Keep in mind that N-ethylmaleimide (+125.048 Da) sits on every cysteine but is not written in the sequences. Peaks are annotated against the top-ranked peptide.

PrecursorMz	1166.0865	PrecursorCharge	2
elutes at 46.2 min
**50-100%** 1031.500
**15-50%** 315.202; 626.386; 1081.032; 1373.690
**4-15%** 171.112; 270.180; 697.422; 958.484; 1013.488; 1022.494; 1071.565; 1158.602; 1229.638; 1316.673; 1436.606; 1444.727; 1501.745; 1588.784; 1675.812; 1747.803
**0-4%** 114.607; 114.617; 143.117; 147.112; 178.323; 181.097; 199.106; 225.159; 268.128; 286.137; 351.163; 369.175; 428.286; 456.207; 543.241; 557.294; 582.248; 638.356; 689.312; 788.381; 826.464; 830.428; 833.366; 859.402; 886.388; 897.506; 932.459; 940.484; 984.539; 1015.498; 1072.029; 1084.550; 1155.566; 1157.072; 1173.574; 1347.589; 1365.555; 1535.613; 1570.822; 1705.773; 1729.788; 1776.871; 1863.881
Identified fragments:
147.11  y1 +K
315.20  y3 +PA
428.29  y4 +L
626.39  y6 +PT
697.42  y7 +A
826.46  y8 +E
897.51  y9 +A
984.54  y10 +S
1071.57  y11 +S
1158.60  y12 +S
1229.64  y13 +A
1316.67  y14 +S
1373.69  y15 +G
1444.73  y16 +A
1501.75  y17 +G
1588.78  y18 +S
1675.81  y19 +S
1776.87  y20 +T
1863.88  y21 +S
932.46  y21^2
1031.50  y23^2 +PT
1081.03  y24^2 +V
171.11  b2 +AV
270.18  b3 +V
830.43  b9
958.48  b11 +GA
1015.50  b12 +G
1173.57  b14 +SA
1705.77  b20
1022.49  y23-18^2
1072.03  y24-18^2
638.36  b7-18
940.48  b11-18
1155.57  b14-18
143.12  a2
1157.07  prec-18^2
181.10  int. PT-18
199.11  int. PT
268.13  int. PTS-18
286.14  int. PTS
369.18  int. AEAP
Plausible peptides:
#1 AVVPTSTSSGAGSASSSAEAPTLPAK 99%
Modified residues: none | Elemental formula: C97H163N27O39 | Calculated mass: 2330.1601 Da | Precursor error: -0.7 ppm | Explained intensity: 87% | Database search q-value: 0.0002 | Precursor neutral mass: 2330.158 Da

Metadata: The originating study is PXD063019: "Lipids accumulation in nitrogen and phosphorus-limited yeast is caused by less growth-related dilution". Species in the dataset: Yarrowia lipolytica and Rhodotorula toruloides. Sample conditions: strain: IFO0880; material: cells; method: label-free data-dependent acquisition, Orbitrap Fusion Lumos. Protease for the digest: trypsin. Acquired with HCD fragmentation.